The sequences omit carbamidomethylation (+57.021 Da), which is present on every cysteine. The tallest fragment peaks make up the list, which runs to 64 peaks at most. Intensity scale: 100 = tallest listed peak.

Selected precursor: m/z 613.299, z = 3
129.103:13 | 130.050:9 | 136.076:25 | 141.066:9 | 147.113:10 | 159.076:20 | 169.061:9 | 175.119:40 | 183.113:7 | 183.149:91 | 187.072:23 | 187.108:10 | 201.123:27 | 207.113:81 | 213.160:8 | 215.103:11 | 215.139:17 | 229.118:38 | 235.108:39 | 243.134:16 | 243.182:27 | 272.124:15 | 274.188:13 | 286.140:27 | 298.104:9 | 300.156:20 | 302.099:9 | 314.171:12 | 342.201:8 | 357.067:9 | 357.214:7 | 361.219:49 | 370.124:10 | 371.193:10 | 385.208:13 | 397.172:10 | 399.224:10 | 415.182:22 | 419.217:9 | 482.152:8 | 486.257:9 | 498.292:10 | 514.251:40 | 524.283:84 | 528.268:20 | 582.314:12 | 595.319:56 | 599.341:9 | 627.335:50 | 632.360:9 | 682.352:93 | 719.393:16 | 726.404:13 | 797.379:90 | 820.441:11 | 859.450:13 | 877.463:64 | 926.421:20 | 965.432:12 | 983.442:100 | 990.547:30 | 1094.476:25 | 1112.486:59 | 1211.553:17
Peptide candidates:
- VEAAE[Methyl]IVEGEDSAYSVR: low
- VE[Methyl]AAEIVEGEDSAYSVR: very low
The site of the modification is ambiguous.
Source protein: Filamin-C (FLNC, Q14315)
Protein's organism: Homo sapiens
Measured neutral mass: 1836.875 Da
Annotation (best match): 175.12 [y1+], 274.19 [y2+], 361.22 [y3+], 524.28 [y4+], 595.32 [y5+], 682.35 [y6+], 797.38 [y7+], 926.42 [y8+], 983.44 [y9+], 1112.49 [y10+], 1211.55 [y11+], 229.12 [b2+], 300.16 [b3+], 371.19 [b4+], 514.25 [b5+], 627.34 [b6+], 726.40 [b7+], 965.43 [y9-H2O+], 1094.48 [y10-H2O+], 201.12 [a2+], 486.26 [a5+], 599.34 [a6+], 141.07 [int. SA-H2O], 159.08 [int. SA], 169.06 [int. EG-H2O], 187.07 [int. EG], 187.11 [int. SV], 207.11 [int. AY-CO], 213.16 [int. IV], 215.10 [int. AE[Methyl]], 235.11 [int. AY], 272.12 [int. EAA], 286.14 [int. AAE[Methyl]], 302.10 [int. GED], 342.20 [int. IVE], 399.22 [int. AAE[Methyl]I], 415.18 [int. EAAE[Methyl]], 136.08 [Imm-Y]

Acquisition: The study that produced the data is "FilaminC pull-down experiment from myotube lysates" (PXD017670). Species in the dataset: Homo sapiens and Mus musculus. Sample details: strain: C2 myotubes; material: myotube lysate pull-down eluate (gel band). Proteins were proteolysed with trypsin. Source instrument: Q Exactive. Peaks come from MaxQuant's processed lists, in which most multiply charged fragments are given as 1+.